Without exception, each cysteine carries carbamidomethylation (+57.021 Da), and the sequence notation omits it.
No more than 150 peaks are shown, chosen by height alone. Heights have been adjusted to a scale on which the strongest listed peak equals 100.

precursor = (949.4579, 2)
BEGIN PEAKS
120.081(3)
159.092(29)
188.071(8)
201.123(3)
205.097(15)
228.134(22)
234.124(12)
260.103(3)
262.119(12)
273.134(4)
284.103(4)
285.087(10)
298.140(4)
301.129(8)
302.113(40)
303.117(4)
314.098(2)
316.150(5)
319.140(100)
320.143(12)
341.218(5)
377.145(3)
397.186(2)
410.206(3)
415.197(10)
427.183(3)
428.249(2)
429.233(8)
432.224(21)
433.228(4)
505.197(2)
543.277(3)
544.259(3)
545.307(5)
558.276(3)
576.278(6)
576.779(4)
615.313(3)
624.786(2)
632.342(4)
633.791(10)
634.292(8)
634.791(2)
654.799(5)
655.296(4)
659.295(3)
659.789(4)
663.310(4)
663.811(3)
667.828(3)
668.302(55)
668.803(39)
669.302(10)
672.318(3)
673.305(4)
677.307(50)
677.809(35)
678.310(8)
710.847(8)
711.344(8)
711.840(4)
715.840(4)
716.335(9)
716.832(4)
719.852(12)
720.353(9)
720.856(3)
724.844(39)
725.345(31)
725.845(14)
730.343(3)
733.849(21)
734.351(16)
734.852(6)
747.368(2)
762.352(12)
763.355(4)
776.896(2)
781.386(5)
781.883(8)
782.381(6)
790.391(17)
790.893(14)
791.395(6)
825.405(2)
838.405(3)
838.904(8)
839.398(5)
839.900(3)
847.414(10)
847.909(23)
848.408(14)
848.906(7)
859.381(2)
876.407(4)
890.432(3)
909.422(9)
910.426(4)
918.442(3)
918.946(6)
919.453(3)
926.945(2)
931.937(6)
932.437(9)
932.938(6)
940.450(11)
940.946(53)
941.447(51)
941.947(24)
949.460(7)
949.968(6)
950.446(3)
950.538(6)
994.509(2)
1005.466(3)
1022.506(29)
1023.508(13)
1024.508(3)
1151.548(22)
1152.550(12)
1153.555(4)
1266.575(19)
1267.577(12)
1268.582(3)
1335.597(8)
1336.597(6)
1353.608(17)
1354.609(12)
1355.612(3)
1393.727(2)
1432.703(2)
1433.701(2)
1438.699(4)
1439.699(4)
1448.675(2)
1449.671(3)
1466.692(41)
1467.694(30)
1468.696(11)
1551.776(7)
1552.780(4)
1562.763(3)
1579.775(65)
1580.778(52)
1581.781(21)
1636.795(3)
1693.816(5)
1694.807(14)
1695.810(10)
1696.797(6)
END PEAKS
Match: NFDQTRFLEDSLLNW
How sure: 99%
Formula: C86H124N22O27
Theoretical neutral mass: 1896.9006 Da
Error: +0.3 ppm
Bond coverage: 11 of 14
Order not fixed by the main ion series: N1-F2, Q4-R6
Peaks accounted for:
120.081  F immonium
159.092  W immonium
201.123  internal-SL
205.097  y1
228.134  internal-LN
234.124  a2
262.119  b2
298.140  internal-DSL-H2O
301.129  y2-H2O
302.113  y2-NH3
303.117  y2-NH3 M+1
316.150  internal-DSL
319.140  y2
320.143  y2 M+1
341.218  internal-LLN
377.145  b3
415.197  y3-NH3
428.249  internal-SLLN
429.233  internal-DSLL
432.224  y3
433.228  y3 M+1
545.307  y4
576.278  b9++
576.779  b9++ M+1
615.313  y5-NH3
624.786  b10-H2O++
632.342  y5
633.791  b10++
634.292  b10++ M+1
634.791  b10++ M+2
668.302  b11-H2O++
668.803  b11-H2O++ M+1
669.302  b11-H2O++ M+2
677.307  b11++
677.809  b11++ M+1
678.310  b11++ M+2
724.844  b12-H2O++
725.345  b12-H2O++ M+1
725.845  b12-H2O++ M+2
730.343  y6-NH3
733.849  b12++
734.351  b12++ M+1
734.852  b12++ M+2
747.368  y6
762.352  b6
763.355  b6 M+1
781.386  b13-H2O++
781.883  b13-NH3++
782.381  b13-NH3++ M+1
790.391  b13++
790.893  b13++ M+1
791.395  b13++ M+2
838.405  b14-H2O++
838.904  b14-NH3++
839.398  b14-NH3++ M+1
839.900  b14-NH3++ M+2
847.414  b14++
859.381  y7-NH3
876.407  y7
909.422  b7
910.426  b7 M+1
940.450  prec-H2O++
940.946  prec-NH3++
941.447  prec-NH3++ M+1
941.947  prec-NH3++ M+2
949.460  prec++
949.968  prec++ M+1
994.509  a8
1022.506  b8
1023.508  b8 M+1
1024.508  b8 M+2
1151.548  b9
1152.550  b9 M+1
1153.555  b9 M+2
1266.575  b10
1267.577  b10 M+1
1268.582  b10 M+2
1335.597  b11-H2O
1336.597  b11-H2O M+1
1353.608  b11
1354.609  b11 M+1
1355.612  b11 M+2
1438.699  a12
1439.699  a12 M+1
1448.675  b12-H2O
1449.671  b12-NH3
1466.692  b12
1467.694  b12 M+1
1468.696  b12 M+2
1551.776  a13
1552.780  a13 M+1
1579.775  b13
1580.778  b13 M+1
1581.781  b13 M+2
1636.795  y13
1693.816  b14

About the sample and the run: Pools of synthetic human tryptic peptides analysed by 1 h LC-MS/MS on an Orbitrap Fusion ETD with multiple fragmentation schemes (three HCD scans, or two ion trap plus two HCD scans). Conditions of this sample: run type: standard. Ion dissociation was performed by HCD. No biological sample was used; the peptides were synthesised.